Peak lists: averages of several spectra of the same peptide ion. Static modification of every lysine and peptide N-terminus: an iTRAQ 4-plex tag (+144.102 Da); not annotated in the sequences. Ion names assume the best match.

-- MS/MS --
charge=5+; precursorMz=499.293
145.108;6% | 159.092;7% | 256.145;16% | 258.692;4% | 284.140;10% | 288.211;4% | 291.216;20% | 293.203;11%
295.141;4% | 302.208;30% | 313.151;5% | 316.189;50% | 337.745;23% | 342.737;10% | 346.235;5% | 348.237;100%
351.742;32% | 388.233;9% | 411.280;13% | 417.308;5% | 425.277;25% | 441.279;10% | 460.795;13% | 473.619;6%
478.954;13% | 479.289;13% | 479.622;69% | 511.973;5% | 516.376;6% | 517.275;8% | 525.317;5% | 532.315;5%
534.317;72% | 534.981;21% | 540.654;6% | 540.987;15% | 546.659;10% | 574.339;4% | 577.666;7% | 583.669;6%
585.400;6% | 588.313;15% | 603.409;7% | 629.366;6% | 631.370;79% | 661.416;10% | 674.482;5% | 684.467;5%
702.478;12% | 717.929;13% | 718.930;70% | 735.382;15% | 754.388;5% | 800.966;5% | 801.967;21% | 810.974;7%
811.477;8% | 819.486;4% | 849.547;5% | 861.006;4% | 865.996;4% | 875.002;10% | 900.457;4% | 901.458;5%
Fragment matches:
m/z 291.22: y(1)+ +K
m/z 348.24: y(2)+ +G
m/z 534.32: y(3)+ +W
m/z 631.37: y(4)+ +P
m/z 316.19: y(4)++
m/z 417.31: b(1)+ +K
m/z 516.38: b(2)+ +V
m/z 258.69: b(2)++
m/z 603.41: b(3)+ +S
m/z 302.21: b(3)++
m/z 702.48: b(4)+ +V
m/z 351.74: b(4)++
m/z 849.55: b(5)+ +F
m/z 425.28: b(5)++
m/z 460.80: b(6)++ +A
m/z 525.32: b(7)++ +E
m/z 661.42: b(8)++ +K
m/z 441.28: b(8)+++
m/z 718.93: b(9)++ +D
m/z 479.62: b(9)+++
m/z 511.97: b(10)+++ +P
m/z 810.97: b(11)++ +S
m/z 540.99: b(11)+++
m/z 875.00: b(12)++ +Q
m/z 583.67: b(12)+++
m/z 585.40: b(3)-H2O+
m/z 293.20: b(3)-H2O++
m/z 684.47: b(4)-H2O+
m/z 342.74: b(4)-H2O++
m/z 801.97: b(11)-H2O++
m/z 866.00: b(12)-H2O++
m/z 674.48: a(4)+
m/z 256.15: internal PW-CO
m/z 284.14: internal PW
m/z 295.14: internal PSQ-H2O
m/z 313.15: internal PSQ
m/z 388.23: internal KD
m/z 517.28: internal EKD
m/z 588.31: internal AEKD
m/z 159.09: imm W
m/z 145.11: intact tag
m/z 811.48: b(11)++ isotope
Proposed sequence: KVSVFAEKDPSQIPWGK
Assignment confidence: confident
Next best: -
PTMs: only the fixed ones
Explained intensity: 81%
Bonds covered: 16 of 16
Order not fixed by the main ion series: none

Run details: The sample was obtained from Plasmodium falciparum. MS/MS fragmentation: HCD.